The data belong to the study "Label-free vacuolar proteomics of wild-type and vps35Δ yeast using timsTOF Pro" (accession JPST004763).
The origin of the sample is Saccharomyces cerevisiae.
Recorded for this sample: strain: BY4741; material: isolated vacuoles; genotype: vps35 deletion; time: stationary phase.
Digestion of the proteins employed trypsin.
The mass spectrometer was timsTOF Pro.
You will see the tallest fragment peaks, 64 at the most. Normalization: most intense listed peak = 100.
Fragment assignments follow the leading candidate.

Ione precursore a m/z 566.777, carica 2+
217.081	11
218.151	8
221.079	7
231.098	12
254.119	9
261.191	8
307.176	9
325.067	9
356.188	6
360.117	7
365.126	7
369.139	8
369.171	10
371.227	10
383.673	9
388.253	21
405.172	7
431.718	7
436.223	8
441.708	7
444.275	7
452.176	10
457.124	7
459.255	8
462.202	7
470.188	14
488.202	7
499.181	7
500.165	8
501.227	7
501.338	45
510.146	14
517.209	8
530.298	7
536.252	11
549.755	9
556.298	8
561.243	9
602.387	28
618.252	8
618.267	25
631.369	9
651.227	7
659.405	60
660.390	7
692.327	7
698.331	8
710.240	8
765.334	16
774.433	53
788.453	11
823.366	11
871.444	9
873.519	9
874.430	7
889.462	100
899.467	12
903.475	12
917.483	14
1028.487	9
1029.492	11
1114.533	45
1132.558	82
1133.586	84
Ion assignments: 371.227 is y3-NH3, 388.253 is y3, 436.223 is y8-H2O 2+, 457.124 is b4-NH3, 501.338 is y4, 602.387 is y5, 659.405 is y6, 774.433 is y7, 871.444 is y8-H2O, 889.462 is y8
Suggested sequence: NEDDGTLQLK
Estimated confidence: very high, 99%
Next best: n/a
Modified residues: none
Molecular formula: C46H77N13O20
Intensity explained: 33%
Backbone bonds with an ion: 6 of 9
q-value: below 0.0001
Protein's organism: Saccharomyces cerevisiae